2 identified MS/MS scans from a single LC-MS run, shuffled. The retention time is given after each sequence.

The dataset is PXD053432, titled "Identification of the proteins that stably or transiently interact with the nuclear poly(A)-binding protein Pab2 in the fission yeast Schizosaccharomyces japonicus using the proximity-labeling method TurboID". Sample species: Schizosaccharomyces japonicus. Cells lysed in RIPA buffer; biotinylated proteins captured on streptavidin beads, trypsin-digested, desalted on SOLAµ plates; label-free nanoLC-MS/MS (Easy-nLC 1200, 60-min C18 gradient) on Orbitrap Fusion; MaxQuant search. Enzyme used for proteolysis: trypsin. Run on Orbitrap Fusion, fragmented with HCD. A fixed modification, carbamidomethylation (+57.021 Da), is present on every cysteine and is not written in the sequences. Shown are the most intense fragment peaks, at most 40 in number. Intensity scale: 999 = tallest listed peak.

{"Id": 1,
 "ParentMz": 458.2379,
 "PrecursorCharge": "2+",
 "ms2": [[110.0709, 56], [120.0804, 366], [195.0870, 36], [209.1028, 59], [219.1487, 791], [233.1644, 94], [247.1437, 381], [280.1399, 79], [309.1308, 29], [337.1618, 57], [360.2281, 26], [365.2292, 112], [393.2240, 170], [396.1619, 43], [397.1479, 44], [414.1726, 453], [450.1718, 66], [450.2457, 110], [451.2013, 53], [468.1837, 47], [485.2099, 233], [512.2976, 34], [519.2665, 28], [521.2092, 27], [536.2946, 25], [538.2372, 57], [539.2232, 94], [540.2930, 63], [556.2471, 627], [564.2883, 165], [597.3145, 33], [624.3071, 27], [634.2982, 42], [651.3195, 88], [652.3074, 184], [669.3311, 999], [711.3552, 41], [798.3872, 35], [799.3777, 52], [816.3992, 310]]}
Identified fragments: y4 414.1726; y5 +A 485.2099; y6 +A 556.2471; y7 +I 669.3311; y8 +F 816.3992; b2 +VF 247.1437; b3 +I 360.2281; y4-H2O 396.1619; y4-NH3 397.1479; y5-NH3 468.1837; y6-H2O 538.2372; y6-NH3 539.2232; y7-H2O 651.3195; y7-NH3 652.3074; y8-H2O 798.3872; y8-NH3 799.3777; a2 219.1487; internal-HG 195.0870; internal-AH 209.1028; internal-AAH 280.1399; internal-HGN 309.1308; internal-AAHG 337.1618; internal-IAAH 393.2240; immonium H 110.0709; immonium F 120.0804
Best match: VFIAAHGNS - 0.99
Elution time: 19.9 minutes

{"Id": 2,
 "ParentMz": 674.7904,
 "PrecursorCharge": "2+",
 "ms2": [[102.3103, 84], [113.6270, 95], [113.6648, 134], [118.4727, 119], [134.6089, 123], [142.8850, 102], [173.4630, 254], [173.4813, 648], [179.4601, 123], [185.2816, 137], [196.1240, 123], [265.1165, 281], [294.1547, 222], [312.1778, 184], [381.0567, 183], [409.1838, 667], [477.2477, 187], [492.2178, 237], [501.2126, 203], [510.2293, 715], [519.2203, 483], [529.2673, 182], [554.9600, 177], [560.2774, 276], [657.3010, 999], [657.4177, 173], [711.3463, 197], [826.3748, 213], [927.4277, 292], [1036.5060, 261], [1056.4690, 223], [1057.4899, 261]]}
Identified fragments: y4 477.2477; y6 +SF 711.3463; y7 +D 826.3748; y8 +T 927.4277; y9 +E 1056.4690; a2 265.1165
Best match: EYETDSFAMQK - 0.99
Elution time: 30.5 minutes